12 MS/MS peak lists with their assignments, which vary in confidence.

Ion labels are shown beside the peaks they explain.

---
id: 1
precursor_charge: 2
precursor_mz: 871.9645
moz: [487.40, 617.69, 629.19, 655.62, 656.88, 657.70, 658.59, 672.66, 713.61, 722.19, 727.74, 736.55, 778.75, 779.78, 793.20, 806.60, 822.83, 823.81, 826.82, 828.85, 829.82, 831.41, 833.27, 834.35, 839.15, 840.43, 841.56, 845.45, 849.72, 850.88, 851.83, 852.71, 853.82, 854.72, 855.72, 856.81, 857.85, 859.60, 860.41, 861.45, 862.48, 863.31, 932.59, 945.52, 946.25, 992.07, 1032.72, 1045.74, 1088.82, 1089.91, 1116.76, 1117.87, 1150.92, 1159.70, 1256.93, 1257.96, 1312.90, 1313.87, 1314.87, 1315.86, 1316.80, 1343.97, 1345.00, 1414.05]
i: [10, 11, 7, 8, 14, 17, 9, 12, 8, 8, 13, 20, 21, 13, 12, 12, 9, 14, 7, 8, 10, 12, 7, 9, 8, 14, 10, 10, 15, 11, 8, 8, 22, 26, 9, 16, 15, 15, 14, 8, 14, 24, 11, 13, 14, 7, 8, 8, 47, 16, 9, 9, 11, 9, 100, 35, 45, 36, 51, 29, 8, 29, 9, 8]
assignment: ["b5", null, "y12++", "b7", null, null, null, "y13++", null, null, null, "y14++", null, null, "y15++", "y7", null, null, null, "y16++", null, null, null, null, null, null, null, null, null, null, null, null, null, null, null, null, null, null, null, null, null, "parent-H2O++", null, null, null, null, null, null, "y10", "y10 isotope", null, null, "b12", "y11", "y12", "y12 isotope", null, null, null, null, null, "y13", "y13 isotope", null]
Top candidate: SAIQSPAPNANVFLSAR
Est. probability: 99%
Theoretical neutral mass: 1741.9111 Da | Error: +1.9 ppm | Residues the ladder does not order: P8-A10, N11-V12, F13-R17

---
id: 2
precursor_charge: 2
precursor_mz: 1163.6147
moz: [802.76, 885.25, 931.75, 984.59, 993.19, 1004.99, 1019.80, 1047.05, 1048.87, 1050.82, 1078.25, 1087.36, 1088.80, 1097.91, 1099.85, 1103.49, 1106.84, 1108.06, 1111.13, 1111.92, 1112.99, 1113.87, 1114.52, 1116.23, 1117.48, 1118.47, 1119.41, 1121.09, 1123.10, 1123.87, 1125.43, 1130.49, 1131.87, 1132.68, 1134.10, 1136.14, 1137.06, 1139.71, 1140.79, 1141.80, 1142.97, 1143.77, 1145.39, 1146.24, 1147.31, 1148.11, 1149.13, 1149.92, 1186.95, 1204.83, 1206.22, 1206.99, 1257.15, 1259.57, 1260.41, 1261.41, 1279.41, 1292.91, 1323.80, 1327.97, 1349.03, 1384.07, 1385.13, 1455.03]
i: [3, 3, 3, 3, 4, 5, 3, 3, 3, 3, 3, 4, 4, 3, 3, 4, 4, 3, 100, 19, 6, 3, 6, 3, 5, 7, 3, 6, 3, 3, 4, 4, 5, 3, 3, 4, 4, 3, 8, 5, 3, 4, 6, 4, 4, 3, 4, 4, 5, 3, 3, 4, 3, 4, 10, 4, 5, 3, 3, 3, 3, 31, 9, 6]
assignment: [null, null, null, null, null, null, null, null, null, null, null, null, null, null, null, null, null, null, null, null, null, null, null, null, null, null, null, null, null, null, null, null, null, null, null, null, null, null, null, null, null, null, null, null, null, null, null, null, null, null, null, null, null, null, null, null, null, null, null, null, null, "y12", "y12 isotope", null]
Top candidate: IIDWENTAPQQVEIAFKPAR
Est. probability: 90%
Theoretical neutral mass: 2325.2117 Da | Error: +1.3 ppm | Residues the ladder does not order: I1-A8, P9-R20

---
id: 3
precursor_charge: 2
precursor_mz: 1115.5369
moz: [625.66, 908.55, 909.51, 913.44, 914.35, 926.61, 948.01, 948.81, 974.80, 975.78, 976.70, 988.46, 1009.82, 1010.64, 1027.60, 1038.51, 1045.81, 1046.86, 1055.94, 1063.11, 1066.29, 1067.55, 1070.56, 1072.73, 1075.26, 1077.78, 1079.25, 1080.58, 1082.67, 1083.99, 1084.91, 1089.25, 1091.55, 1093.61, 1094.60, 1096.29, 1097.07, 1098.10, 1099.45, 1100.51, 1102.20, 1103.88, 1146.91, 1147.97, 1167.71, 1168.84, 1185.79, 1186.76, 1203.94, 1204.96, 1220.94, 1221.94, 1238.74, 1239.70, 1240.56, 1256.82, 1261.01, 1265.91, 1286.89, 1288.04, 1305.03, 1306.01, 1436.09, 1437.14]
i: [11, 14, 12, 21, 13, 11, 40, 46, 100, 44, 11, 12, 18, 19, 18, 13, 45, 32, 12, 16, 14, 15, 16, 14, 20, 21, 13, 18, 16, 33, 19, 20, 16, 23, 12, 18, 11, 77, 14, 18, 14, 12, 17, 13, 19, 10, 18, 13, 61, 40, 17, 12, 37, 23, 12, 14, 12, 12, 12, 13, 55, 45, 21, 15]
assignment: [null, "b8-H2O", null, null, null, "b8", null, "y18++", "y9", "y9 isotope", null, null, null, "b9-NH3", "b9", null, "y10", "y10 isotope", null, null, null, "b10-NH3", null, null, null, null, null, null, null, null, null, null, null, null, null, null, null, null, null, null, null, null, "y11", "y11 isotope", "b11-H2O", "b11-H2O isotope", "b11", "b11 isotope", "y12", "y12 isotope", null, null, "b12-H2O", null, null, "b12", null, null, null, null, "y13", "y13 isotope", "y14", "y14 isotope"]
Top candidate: GNYEETTMTGTAPLFAAQVTK
Est. probability: 90%
Theoretical neutral mass: 2229.0623 Da | Error: -1.4 ppm | Residues the ladder does not order: G1-Y3, E4-T7, P13-K21

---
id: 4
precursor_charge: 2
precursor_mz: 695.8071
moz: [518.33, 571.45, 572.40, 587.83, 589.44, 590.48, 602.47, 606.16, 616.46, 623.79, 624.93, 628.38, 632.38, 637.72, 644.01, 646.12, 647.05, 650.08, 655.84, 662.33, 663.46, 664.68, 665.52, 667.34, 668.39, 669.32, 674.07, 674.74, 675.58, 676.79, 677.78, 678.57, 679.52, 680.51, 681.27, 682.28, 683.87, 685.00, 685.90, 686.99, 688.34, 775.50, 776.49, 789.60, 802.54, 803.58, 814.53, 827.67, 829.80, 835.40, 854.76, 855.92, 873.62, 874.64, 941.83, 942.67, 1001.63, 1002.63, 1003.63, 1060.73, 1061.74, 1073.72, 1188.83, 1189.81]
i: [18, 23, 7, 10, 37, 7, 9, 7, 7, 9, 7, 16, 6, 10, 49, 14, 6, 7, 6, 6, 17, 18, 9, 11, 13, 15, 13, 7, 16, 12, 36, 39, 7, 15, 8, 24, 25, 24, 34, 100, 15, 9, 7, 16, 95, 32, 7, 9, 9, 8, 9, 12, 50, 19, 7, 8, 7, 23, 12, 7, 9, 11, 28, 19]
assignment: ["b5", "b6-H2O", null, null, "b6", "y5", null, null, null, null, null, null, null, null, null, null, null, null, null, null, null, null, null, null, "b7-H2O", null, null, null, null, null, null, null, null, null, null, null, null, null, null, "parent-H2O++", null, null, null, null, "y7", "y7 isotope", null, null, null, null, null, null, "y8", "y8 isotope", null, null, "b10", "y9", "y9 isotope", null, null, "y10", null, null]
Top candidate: DTTAEAPDEASQR
Est. probability: 99%
Theoretical neutral mass: 1389.6008 Da | Error: -0.8 ppm | Residues the ladder does not order: D1-T3, P7-D8, E9-A10, S11-R13

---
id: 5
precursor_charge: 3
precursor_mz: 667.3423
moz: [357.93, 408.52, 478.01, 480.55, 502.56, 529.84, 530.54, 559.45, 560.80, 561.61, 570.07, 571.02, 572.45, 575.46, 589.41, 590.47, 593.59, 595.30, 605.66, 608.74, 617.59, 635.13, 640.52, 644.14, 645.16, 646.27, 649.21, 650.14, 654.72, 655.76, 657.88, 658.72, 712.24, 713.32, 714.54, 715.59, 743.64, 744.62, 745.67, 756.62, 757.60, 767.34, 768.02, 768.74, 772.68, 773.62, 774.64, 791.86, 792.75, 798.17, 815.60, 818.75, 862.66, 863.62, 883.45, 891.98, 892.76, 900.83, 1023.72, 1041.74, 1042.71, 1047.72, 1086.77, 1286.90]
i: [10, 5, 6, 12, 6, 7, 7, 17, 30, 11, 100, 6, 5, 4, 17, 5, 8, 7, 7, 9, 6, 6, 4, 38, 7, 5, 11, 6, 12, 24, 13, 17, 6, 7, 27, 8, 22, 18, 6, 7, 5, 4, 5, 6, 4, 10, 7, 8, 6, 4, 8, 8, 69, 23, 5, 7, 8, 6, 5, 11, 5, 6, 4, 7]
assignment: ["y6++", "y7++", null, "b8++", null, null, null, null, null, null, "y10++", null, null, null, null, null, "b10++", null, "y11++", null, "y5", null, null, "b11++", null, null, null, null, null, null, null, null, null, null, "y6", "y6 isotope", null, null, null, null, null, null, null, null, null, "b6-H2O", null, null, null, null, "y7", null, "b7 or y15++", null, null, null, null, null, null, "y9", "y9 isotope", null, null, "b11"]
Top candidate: IYHLTYAPPETPEIEAR
Est. probability: 90%
Theoretical neutral mass: 1999.0051 Da | Error: -0.0 ppm | Residues the ladder does not order: I1-Y6, P9-E10, E13-R17

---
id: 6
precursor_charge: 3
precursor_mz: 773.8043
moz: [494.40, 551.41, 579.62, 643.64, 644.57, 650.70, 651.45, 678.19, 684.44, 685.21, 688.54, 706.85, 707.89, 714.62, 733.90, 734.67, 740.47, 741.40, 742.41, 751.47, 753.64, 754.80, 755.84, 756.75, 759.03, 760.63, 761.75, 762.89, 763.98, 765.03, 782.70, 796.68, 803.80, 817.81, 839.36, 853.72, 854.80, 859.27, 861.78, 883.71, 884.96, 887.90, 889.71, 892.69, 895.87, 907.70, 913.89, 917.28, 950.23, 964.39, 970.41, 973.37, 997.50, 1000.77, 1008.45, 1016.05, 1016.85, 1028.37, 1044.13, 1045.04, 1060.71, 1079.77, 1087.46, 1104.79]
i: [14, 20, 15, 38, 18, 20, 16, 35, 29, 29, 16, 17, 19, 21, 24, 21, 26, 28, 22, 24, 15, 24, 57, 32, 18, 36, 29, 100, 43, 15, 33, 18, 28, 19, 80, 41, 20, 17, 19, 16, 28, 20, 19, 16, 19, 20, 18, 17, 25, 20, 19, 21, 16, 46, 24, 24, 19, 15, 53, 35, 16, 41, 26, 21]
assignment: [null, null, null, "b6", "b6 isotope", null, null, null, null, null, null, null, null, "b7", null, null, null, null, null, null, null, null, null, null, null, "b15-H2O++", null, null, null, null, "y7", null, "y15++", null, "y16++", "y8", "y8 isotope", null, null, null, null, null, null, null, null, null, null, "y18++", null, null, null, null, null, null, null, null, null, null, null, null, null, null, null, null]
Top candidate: FILLGVAPAPLQFVAPNILLGR
Est. probability: 90%
Theoretical neutral mass: 2318.3878 Da | Error: +1.4 ppm | Residues the ladder does not order: F1-L4, G5-V6, P8-V14, P16-R22

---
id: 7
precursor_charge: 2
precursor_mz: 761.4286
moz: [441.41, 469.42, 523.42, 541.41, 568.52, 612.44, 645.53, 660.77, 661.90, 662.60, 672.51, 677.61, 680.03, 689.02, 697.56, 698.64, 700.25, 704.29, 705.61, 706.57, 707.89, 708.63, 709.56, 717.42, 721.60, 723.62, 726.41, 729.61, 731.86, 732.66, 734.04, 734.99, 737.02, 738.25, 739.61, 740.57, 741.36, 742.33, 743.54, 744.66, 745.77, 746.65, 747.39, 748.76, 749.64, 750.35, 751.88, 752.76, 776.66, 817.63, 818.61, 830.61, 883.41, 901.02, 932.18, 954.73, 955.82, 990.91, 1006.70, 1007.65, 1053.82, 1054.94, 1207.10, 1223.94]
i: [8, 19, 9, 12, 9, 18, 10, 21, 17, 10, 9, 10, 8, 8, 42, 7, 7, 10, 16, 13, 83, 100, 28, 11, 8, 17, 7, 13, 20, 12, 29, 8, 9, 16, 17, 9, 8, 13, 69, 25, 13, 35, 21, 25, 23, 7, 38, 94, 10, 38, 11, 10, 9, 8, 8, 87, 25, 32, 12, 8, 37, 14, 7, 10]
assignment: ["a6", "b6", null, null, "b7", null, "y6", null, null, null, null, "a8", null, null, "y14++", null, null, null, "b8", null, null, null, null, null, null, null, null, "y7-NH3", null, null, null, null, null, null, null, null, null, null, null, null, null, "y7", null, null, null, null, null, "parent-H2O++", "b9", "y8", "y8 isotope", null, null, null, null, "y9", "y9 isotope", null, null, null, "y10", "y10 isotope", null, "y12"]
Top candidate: AGAVGLVHATSQIAAR
Est. probability: 99%
Theoretical neutral mass: 1520.8423 Da | Error: +0.2 ppm | Residues the ladder does not order: A1-G2, A3-V4, G5-L6, S11-R16

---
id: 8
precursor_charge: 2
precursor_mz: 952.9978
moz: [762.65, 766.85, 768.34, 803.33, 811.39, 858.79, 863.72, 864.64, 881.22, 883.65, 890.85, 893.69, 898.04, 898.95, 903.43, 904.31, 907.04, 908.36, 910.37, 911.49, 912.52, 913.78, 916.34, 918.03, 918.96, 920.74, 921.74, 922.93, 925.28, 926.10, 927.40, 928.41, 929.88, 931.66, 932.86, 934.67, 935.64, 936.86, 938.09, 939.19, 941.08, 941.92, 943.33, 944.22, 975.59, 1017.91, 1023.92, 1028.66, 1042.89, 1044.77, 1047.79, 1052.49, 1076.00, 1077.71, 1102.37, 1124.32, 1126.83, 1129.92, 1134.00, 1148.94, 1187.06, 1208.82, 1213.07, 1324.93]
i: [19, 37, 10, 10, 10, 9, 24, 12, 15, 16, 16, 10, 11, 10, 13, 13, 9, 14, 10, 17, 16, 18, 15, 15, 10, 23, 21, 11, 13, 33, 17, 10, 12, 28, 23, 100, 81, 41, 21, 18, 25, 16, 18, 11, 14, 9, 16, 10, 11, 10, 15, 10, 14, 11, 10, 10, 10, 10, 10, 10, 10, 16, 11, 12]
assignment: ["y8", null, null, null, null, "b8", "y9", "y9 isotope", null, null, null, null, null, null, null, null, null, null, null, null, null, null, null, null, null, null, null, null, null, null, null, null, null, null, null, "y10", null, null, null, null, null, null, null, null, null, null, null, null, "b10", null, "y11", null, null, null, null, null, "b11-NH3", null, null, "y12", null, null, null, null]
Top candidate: IVNLTDTTIATGDDGGTIK
Est. probability: 90%
Theoretical neutral mass: 1903.9739 Da | Error: +3.8 ppm | Residues the ladder does not order: I1-T7, G12-K19

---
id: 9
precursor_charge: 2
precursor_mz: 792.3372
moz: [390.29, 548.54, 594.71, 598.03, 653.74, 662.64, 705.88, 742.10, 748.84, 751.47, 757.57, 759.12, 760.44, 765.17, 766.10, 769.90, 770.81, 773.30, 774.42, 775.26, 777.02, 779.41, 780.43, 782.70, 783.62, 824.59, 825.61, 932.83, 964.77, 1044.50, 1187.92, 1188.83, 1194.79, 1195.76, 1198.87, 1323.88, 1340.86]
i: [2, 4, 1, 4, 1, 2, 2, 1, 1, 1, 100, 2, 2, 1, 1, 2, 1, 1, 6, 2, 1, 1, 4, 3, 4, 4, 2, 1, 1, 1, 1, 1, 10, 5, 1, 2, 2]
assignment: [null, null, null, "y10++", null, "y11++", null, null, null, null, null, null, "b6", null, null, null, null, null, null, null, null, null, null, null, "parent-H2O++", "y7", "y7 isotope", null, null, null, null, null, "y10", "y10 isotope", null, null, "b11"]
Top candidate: MEEPSWSDNTYPK
Est. probability: 90%
Theoretical neutral mass: 1582.6610 Da | Error: -0.7 ppm | Residues the ladder does not order: M1-E2, P4-W6, S7-Y11, P12-K13

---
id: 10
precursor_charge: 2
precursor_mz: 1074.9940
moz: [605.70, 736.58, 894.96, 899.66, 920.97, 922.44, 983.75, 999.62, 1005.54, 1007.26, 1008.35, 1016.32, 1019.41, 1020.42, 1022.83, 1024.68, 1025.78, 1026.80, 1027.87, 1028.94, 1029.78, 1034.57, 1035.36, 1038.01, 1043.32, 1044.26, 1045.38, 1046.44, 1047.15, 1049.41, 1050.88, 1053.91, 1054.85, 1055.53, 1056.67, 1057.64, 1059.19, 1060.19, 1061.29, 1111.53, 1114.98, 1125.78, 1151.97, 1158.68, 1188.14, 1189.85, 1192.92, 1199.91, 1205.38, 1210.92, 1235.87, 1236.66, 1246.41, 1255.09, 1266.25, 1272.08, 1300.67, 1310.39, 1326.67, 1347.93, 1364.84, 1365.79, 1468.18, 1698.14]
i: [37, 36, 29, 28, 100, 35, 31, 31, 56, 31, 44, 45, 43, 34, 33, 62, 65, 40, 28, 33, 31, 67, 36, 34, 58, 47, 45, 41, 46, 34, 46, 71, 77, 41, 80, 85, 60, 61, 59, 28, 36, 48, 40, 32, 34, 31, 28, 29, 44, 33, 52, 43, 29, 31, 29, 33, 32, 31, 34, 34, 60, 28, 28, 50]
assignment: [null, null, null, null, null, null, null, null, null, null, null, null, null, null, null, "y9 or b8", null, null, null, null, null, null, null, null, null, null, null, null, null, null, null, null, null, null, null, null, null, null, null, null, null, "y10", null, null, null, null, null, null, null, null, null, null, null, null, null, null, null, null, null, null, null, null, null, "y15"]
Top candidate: HWQSLNEETGGMNDVLYR
Est. probability: 60%

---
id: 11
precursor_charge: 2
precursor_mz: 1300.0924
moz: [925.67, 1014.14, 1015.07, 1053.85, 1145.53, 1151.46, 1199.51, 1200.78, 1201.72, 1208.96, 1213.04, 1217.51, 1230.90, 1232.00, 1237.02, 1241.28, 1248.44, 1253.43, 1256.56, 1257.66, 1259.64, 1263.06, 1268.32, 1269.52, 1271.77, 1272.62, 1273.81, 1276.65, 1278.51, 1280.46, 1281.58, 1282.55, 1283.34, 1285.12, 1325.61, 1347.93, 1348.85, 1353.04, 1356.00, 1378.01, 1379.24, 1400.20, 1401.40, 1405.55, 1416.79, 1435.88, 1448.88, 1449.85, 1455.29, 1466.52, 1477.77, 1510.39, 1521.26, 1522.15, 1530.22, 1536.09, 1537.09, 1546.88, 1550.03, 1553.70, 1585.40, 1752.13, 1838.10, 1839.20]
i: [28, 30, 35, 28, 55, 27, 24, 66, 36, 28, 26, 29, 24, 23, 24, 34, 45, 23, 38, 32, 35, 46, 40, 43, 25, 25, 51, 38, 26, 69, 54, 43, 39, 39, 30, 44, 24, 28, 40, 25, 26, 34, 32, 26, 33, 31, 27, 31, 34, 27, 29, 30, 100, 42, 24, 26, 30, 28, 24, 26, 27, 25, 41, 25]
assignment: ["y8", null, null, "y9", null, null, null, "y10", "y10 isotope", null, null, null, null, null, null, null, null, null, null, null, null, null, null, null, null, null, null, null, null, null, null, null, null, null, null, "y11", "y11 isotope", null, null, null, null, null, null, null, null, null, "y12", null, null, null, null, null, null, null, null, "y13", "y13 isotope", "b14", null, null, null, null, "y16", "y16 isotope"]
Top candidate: NLVNSYASSQSTFFQDFGNAM(ox)VR
Est. probability: 90%
Theoretical neutral mass: 2598.1809 Da | Error: -4.1 ppm | Residues the ladder does not order: N1-A7, S8-Q10, D16-R23

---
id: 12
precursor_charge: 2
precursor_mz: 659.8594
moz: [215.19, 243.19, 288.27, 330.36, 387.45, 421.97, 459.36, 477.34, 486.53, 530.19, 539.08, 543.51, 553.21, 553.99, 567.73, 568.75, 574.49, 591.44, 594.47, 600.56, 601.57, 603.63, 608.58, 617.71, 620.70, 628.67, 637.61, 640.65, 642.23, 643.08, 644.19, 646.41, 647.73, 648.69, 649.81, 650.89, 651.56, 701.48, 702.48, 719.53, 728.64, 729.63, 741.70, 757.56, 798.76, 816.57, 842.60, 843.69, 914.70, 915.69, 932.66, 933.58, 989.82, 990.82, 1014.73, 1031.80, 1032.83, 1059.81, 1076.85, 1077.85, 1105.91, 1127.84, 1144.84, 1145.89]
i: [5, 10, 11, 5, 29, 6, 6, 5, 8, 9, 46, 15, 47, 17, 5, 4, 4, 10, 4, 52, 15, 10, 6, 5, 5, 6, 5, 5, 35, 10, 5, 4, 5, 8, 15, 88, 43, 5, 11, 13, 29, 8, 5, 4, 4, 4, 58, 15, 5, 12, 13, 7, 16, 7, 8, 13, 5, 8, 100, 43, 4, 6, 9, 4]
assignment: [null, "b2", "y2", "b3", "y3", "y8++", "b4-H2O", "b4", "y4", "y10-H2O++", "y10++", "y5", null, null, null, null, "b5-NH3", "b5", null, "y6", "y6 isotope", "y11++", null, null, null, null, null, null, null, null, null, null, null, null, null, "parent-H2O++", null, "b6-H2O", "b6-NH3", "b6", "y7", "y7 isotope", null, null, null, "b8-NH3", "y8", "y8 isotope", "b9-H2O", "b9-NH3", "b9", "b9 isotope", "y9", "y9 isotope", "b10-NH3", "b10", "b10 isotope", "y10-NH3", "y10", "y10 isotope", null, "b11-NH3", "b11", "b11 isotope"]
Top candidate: IESFNQGGVVLR
Est. probability: 99%
Theoretical neutral mass: 1317.7041 Da | Error: +0.1 ppm | Residues the ladder does not order: none

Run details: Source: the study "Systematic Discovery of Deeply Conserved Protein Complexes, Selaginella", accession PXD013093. This sample is of Selaginella moellendorffii origin. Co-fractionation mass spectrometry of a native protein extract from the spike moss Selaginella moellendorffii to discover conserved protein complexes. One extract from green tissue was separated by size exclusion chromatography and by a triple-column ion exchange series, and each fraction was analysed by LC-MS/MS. The proteins underwent trypsin digestion. Instrument of acquisition: Orbitrap Fusion Lumos. The fragment scans are low resolution (about ±0.5 m/z).